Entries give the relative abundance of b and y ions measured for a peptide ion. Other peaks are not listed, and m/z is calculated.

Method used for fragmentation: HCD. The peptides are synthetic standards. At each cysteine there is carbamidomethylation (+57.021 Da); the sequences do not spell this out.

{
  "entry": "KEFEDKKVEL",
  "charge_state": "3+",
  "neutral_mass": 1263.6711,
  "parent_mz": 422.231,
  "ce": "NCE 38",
  "ms2": [[132.102,999,"y1"],[258.145,131,"b2"],[261.145,26,"y2"],[308.705,26,"y5++"],[366.219,26,"y6++"],[389.193,53,"b6++"],[405.213,158,"b3"],[488.308,158,"y4"],[504.274,26,"y8++"],[534.256,26,"b4"],[616.403,53,"y5"],[649.283,79,"b5"],[731.430,26,"y6"],[777.378,105,"b6"],[860.472,26,"y7"]]
}

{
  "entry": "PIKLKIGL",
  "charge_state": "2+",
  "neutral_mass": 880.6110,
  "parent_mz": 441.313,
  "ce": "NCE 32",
  "ms2": [[132.102,140,"y1"],[189.123,160,"y2"],[211.144,270,"b2"],[302.207,70,"y3"],[336.244,90,"y6++"],[339.239,80,"b3"],[347.255,60,"b6++"],[375.765,50,"b7++"],[392.786,50,"y7++"],[430.302,290,"y4"],[452.323,100,"b4"],[543.386,330,"y5"],[580.418,50,"b5"],[671.481,999,"y6"],[693.502,50,"b6"],[784.565,260,"y7"]]
}

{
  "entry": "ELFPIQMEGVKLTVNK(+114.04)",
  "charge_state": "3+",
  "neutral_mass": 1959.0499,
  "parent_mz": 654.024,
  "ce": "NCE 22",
  "ms2": [[243.134,190,"b2"],[261.156,90,"y1"],[375.199,40,"y2"],[390.202,100,"b3"],[600.339,20,"b5"],[616.837,60,"y10++"],[680.866,110,"y11++"],[737.408,50,"y12++"],[785.935,999,"y13++"],[850.458,60,"b15++"],[859.469,350,"y14++"]]
}

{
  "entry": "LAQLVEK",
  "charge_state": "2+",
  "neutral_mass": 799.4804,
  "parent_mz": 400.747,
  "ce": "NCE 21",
  "ms2": [[147.113,90,"y1"],[185.128,490,"b2"],[276.155,70,"y2"],[308.687,80,"y5++"],[313.187,130,"b3"],[344.205,30,"y6++"],[375.224,90,"y3"],[488.308,230,"y4"],[525.340,40,"b5"],[616.366,999,"y5"],[687.404,769,"y6"]]
}

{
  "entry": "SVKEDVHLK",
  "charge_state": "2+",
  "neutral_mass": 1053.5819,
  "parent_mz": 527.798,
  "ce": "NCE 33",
  "ms2": [[147.113,480,"y1"],[187.108,190,"b2"],[260.197,320,"y2"],[315.203,30,"b3"],[397.256,320,"y3"],[398.203,310,"b7++"],[434.748,889,"y7++"],[444.245,100,"b4"],[454.745,30,"b8++"],[484.282,100,"y8++"],[496.324,350,"y4"],[559.272,130,"b5"],[611.351,260,"y5"],[658.341,180,"b6"],[740.394,919,"y6"],[795.400,240,"b7"],[868.489,999,"y7"]]
}

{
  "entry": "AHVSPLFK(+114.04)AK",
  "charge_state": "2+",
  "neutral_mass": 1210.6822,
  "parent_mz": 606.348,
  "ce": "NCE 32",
  "ms2": [[147.113,60,"y1"],[209.103,999,"b2"],[218.150,30,"y2"],[308.172,380,"b3"],[395.204,110,"b4"],[460.288,110,"y3"],[570.830,110,"y9++"],[605.341,20,"b6"],[607.356,90,"y4"],[720.440,40,"y5"],[817.493,350,"y6"],[904.525,599,"y7"],[994.547,30,"b8"],[1003.594,470,"y8"],[1065.584,30,"b9"]]
}

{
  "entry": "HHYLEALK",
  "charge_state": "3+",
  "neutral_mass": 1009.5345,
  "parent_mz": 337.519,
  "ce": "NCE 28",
  "ms2": [[138.066,110,"b2++"],[147.113,559,"y1"],[260.197,240,"y2"],[275.125,999,"b2"],[331.234,200,"y3"],[340.661,140,"b5++"],[438.188,689,"b3"],[460.277,320,"y4"],[551.273,120,"b4"],[573.361,100,"y5"],[680.315,140,"b5"],[751.352,140,"b6"]]
}

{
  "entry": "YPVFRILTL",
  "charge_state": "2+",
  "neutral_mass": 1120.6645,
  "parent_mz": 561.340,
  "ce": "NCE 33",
  "ms2": [[132.102,130,"y1"],[233.150,250,"y2"],[261.123,210,"b2"],[332.184,20,"b5++"],[360.192,30,"b3"],[388.726,30,"b6++"],[445.268,20,"b7++"],[479.808,460,"y8++"],[495.792,10,"b8++"],[615.419,90,"y5"],[663.361,50,"b5"],[762.487,819,"y6"],[776.445,50,"b6"],[861.556,999,"y7"],[889.529,110,"b7"],[958.608,529,"y8"],[990.577,30,"b8"]]
}

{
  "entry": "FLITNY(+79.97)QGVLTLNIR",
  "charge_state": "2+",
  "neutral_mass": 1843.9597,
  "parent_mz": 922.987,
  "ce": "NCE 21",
  "ms2": [[175.119,160,"y1"],[261.160,330,"b2"],[288.203,60,"y2"],[374.244,90,"b3"],[402.246,330,"y3"],[475.292,90,"b4"],[515.330,270,"y4"],[589.334,60,"b5"],[616.378,659,"y5"],[729.462,599,"y6"],[736.369,999,"y12++"],[792.911,869,"y13++"],[828.530,70,"y7"],[832.364,180,"b6"],[885.552,400,"y8"],[960.423,180,"b7"],[1013.610,390,"y9"],[1116.513,320,"b9"],[1229.597,310,"b10"],[1256.640,190,"y10"],[1370.683,260,"y11"],[1443.728,60,"b12"],[1471.730,470,"y12"]]
}

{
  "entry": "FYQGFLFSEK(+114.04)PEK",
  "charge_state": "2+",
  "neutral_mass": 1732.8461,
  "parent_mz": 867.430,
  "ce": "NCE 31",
  "ms2": [[147.113,90,"y1"],[276.155,50,"y2"],[311.139,300,"b2"],[373.208,749,"y3"],[439.198,180,"b3"],[496.219,170,"b4"],[546.290,30,"y8++"],[615.346,350,"y4"],[643.287,90,"b5"],[648.335,20,"y10++"],[712.364,80,"y11++"],[744.389,160,"y5"],[756.372,70,"b6"],[793.896,60,"y12++"],[794.378,50,"b12++"],[831.421,729,"y6"],[903.440,20,"b7"],[978.489,999,"y7"],[1091.573,709,"y8"],[1238.642,270,"y9"],[1295.663,779,"y10"],[1361.652,40,"b10"],[1423.722,170,"y11"]]
}

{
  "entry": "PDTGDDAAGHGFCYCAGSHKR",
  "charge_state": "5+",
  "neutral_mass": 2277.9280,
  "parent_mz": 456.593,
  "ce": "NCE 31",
  "ms2": [[175.119,480,"y1"],[213.087,509,"b2"],[220.640,140,"y3++"],[264.156,90,"y4++"],[292.667,270,"y5++"],[303.214,180,"y2"],[314.135,270,"b3"],[328.185,340,"y6++"],[371.156,210,"b4"],[408.201,490,"y7++"],[440.273,170,"y3"],[486.183,579,"b5"],[489.732,250,"y8++"],[493.884,400,"y12+++"],[497.697,80,"b11++"],[512.891,210,"y13+++"],[527.305,240,"y4"],[536.570,470,"y14+++"],[560.249,140,"y15+++"],[569.748,210,"y9++"],[584.326,999,"y5"],[601.210,929,"b6"],[643.282,90,"y10++"],[655.363,879,"y6"],[671.793,420,"y11++"],[740.322,40,"y12++"],[768.833,40,"y13++"],[815.394,400,"y7"],[978.457,100,"y8"]]
}

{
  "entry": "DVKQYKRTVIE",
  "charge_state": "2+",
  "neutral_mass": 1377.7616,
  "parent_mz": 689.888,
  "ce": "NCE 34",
  "ms2": [[148.060,150,"y1"],[215.103,100,"b2"],[261.145,270,"y2"],[343.198,100,"b3"],[459.761,30,"b7++"],[471.256,270,"b4"],[510.285,190,"b8++"],[518.793,110,"y8++"],[559.819,599,"b9++"],[582.840,999,"y9++"],[616.362,619,"b10++"],[617.362,320,"y5"],[632.375,500,"y10++"],[634.320,60,"b5"],[745.457,400,"y6"],[908.520,859,"y7"],[918.516,50,"b7"],[1019.563,220,"b8"],[1036.579,869,"y8"],[1118.632,70,"b9"],[1164.674,190,"y9"]]
}